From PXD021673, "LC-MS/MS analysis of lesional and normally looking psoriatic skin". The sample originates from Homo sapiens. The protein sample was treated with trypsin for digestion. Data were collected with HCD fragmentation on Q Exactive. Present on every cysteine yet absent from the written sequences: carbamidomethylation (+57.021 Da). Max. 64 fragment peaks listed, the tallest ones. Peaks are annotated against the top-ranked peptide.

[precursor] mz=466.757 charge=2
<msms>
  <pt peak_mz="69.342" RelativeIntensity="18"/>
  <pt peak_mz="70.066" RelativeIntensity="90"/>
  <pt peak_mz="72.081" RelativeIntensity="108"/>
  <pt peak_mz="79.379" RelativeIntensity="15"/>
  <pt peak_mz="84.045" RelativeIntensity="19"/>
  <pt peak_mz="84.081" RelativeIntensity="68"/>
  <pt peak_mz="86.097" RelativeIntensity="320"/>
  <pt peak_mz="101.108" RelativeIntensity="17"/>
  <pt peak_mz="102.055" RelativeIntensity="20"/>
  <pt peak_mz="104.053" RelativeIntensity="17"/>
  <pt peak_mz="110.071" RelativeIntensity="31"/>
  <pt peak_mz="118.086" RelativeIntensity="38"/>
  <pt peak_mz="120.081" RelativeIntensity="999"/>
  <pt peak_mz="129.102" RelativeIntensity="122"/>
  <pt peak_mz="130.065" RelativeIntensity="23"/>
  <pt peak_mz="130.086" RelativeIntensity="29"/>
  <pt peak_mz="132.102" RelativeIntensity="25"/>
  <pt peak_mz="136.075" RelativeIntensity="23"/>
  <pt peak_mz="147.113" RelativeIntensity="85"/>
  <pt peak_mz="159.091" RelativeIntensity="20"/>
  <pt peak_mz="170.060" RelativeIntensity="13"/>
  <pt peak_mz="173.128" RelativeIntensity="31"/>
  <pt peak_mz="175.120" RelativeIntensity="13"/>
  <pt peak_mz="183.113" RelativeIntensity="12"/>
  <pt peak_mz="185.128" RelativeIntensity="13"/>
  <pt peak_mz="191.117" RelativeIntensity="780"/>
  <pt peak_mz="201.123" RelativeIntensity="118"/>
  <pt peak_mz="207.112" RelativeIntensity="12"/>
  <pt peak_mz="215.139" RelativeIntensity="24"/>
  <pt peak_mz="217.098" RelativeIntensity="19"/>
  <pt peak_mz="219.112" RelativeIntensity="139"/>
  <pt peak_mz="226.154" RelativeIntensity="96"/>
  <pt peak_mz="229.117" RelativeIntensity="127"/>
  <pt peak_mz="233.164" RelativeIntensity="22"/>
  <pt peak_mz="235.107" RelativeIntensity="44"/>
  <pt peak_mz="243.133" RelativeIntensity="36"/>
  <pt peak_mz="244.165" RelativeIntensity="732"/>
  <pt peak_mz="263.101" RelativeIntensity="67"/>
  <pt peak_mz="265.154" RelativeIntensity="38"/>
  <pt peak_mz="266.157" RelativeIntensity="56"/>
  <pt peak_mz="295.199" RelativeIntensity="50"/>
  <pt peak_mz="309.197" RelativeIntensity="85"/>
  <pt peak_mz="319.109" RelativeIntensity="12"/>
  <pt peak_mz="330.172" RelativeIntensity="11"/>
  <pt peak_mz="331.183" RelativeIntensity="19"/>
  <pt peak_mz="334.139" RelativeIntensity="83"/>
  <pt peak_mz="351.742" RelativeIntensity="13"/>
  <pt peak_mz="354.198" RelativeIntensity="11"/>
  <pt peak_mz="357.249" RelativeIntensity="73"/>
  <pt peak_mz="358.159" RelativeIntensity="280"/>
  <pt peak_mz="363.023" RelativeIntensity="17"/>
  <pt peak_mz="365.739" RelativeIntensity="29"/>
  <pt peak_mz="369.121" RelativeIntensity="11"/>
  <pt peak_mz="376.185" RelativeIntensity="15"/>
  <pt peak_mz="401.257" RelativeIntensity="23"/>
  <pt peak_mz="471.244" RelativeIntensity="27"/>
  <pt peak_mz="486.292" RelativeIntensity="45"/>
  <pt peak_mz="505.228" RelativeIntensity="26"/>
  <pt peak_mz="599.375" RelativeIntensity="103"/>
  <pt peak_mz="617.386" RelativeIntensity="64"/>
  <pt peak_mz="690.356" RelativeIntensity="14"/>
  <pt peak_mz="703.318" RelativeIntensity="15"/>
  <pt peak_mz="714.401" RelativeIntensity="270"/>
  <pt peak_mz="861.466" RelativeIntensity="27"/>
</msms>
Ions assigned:
70.066 imm(P)
84.045 imm(E-H2O)
84.081 imm(K-NH3)
86.097 imm(L/I)
101.108 imm(K)
102.055 imm(E)
120.081 imm(F)
129.102 y1-H2O
130.086 y1-NH3
147.113 y1
191.117 a2
201.123 internal DL-CO
215.139 internal LE-CO
219.112 b2
226.154 y2-H2O
229.117 internal DL
235.107 internal FD-CO
243.133 internal LE
244.165 y2
263.101 internal FD
334.139 b3
357.249 y3
358.159 internal DLE
376.185 internal FDL
471.244 internal DLEI
486.292 y4
505.228 internal FDLE
599.375 y5
714.401 y6
861.466 y7
Potential peptides:
1. AFDLEIPK, almost certain
Formula: C44H69N9O13
Calculated mass: 931.5015 Da
Share of listed intensity explained: 84%
Bond coverage: 7 of 7
Taxon: Homo sapiens
Neutral mass: 931.499 Da
Order not shown by the fragments: none